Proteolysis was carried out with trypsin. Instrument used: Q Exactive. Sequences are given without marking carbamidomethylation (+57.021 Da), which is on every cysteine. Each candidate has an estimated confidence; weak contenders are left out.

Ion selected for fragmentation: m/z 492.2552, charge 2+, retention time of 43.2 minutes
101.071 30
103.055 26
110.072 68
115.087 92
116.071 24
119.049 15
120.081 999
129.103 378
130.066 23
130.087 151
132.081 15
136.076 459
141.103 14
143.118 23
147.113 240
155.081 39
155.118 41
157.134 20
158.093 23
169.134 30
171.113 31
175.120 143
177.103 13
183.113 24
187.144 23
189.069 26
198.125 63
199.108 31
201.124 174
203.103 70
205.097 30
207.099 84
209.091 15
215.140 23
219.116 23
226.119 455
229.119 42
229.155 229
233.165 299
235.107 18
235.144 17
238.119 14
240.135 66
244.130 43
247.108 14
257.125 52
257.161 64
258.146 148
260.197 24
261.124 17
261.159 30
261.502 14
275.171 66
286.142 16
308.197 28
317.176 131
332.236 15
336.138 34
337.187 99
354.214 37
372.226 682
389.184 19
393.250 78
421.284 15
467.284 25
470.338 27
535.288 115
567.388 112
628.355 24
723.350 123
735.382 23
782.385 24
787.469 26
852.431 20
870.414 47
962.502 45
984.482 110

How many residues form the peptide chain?
Length: 8 residues.

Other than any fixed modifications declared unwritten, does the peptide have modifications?
Modifications to report: none.

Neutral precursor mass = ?
Neutral mass: 982.496 Da; formula: (m/z − 1.00728) × 2.

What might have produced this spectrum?
IFGMYPQK
Probability: 99%

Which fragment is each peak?
  101.07 imm(Q)
  120.08 imm(F)
  129.10 y1-H2O
  130.09 y1-NH3
  136.08 imm(Y)
  147.11 y1
  177.10 internal FG-CO
  189.07 internal GM
  198.13 internal PQ-CO
  205.10 internal FG
  226.12 internal PQ
  233.17 a2
  257.16 y2-H2O
  258.15 y2-NH3
  261.12 internal YP
  261.16 b2
  275.17 y2
  336.14 internal FGM
  354.21 y3-H2O
  372.23 y3
  389.18 internal YPQ
  535.29 y4
  723.35 y6
  870.41 y7

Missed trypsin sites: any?
There are none.